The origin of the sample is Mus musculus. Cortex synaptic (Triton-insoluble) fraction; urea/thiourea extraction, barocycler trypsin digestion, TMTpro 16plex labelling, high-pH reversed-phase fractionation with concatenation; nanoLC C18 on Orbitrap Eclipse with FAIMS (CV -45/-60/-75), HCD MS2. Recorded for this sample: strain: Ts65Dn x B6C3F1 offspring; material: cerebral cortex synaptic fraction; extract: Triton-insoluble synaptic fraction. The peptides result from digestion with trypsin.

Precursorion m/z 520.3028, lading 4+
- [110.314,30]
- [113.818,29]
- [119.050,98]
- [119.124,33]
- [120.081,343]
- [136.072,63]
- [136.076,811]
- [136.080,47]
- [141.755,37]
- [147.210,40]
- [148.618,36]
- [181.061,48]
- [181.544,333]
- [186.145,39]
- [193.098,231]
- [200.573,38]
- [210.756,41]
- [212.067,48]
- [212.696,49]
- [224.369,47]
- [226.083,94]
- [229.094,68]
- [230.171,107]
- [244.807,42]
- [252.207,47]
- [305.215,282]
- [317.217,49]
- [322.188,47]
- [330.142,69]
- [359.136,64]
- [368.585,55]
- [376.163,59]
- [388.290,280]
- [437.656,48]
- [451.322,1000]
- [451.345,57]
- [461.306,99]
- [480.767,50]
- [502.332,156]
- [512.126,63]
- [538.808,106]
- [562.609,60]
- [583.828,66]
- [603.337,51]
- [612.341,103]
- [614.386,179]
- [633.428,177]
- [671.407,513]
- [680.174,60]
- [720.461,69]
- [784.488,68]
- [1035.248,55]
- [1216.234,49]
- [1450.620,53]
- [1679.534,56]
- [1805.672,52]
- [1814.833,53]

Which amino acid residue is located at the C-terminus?
K, lysine.

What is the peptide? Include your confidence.
SK(tmtpro)LSQNNFALGYK(tmtpro)
Confidence in the match: very high, 99%
Other candidates: none close

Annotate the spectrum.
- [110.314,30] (none)
- [113.818,29] (none)
- [119.050,98] (none)
- [119.124,33] (none)
- [120.081,343] (F immonium)
- [136.072,63] (none)
- [136.076,811] (Y immonium)
- [136.080,47] (none)
- [141.755,37] (none)
- [147.210,40] (none)
- [148.618,36] (none)
- [181.061,48] (none)
- [181.544,333] (none)
- [186.145,39] (none)
- [193.098,231] (none)
- [200.573,38] (none)
- [210.756,41] (none)
- [212.067,48] (none)
- [212.696,49] (none)
- [224.369,47] (none)
- [226.083,94] (none)
- [229.094,68] (int(NN))
- [230.171,107] (none)
- [244.807,42] (none)
- [252.207,47] (none)
- [305.215,282] (tag ion)
- [317.217,49] (b3^2)
- [322.188,47] (none)
- [330.142,69] (int(SQN))
- [359.136,64] (none)
- [368.585,55] (none)
- [376.163,59] (int(NNF))
- [388.290,280] (none)
- [437.656,48] (none)
- [451.322,1000] (y1)
- [451.345,57] (none)
- [461.306,99] (none)
- [480.767,50] (none)
- [502.332,156] (b2-18)
- [512.126,63] (none)
- [538.808,106] (b7^2)
- [562.609,60] (none)
- [583.828,66] (none)
- [603.337,51] (b8-18^2)
- [612.341,103] (b8^2)
- [614.386,179] (y2)
- [633.428,177] (b3)
- [671.407,513] (y3)
- [680.174,60] (none)
- [720.461,69] (b4)
- [784.488,68] (y4)
- [1035.248,55] (none)
- [1216.234,49] (none)
- [1450.620,53] (none)
- [1679.534,56] (none)
- [1805.672,52] (none)
- [1814.833,53] (none)

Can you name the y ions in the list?
y1, y2, y3 and y4.